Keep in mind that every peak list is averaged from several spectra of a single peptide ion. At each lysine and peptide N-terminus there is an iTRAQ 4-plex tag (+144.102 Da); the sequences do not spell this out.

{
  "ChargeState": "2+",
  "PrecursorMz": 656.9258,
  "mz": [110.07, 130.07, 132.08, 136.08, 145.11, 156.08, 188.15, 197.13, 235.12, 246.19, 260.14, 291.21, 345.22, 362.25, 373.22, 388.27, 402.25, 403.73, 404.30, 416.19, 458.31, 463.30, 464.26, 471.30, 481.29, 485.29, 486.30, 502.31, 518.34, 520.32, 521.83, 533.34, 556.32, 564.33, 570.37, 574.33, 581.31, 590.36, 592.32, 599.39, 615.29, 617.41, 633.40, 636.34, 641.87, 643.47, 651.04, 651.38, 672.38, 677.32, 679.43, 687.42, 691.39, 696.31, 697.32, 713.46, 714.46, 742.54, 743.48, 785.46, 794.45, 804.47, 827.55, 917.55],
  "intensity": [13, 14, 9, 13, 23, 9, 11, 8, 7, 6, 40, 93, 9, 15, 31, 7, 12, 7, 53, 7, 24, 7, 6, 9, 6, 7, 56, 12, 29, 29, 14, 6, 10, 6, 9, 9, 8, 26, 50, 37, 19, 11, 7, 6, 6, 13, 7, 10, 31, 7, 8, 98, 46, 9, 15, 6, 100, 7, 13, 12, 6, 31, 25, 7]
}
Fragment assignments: y1 = 291.21, y2 = 404.30, y3 = 518.34, y4 = 617.41, y5 = 714.46, y6 = 827.55, b1 = 260.14, b2 = 373.22, b3 = 486.30, b4 = 599.39, a2 = 345.22, a3 = 458.31, PV internal = 197.13, whole tag = 145.11
Leading candidate: DIILPVNIK (confidence 0.99)
Theoretical neutral mass: 1311.8370 Da
Explained intensity: 43%
Cleavages seen: 8 of 8
Stretches of unproven order: none

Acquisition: Sampled organism(s): Plasmodium falciparum. Fragmentation by HCD.